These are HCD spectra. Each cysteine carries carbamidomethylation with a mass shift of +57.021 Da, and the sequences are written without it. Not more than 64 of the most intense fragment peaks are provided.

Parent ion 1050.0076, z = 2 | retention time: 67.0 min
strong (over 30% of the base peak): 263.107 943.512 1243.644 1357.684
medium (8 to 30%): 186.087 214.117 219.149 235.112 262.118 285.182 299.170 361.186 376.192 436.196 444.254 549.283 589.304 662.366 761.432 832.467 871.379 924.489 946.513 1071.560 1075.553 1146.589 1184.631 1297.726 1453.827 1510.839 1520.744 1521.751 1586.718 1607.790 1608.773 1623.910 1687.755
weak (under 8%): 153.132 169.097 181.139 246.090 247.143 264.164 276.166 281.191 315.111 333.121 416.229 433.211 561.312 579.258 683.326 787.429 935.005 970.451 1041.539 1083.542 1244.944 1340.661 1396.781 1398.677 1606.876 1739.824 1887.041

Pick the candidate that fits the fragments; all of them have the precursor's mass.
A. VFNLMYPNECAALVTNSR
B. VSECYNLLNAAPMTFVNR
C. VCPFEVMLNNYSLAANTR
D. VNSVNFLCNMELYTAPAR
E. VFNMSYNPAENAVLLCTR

Choice E (VFNMSYNPAENAVLLCTR). Ion types: b and y; matched: 3 for A, 0 for B, 1 for C, 1 for D and 16 for E.

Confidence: secure, 99%
Peak annotations: 169.097 -> PA internal | 186.087 -> NA internal | 219.149 -> a2 | 246.090 -> NM internal | 247.143 -> b2 | 262.118 -> FN internal | 276.166 -> y2 | 315.111 -> NMS-H2O internal | 333.121 -> NMS internal | 361.186 -> b3 | 436.196 -> y3 | 549.283 -> y4 | 579.258 -> b5 | 662.366 -> y5 | 761.432 -> y6 | 832.467 -> y7 | 946.513 -> y8 | 1075.553 -> y9 | 1146.589 -> y10 | 1243.644 -> y11 | 1340.661 -> y12-NH3 | 1357.684 -> y12 | 1520.744 -> y13 | 1521.751 -> y13 M+1 | 1607.790 -> y14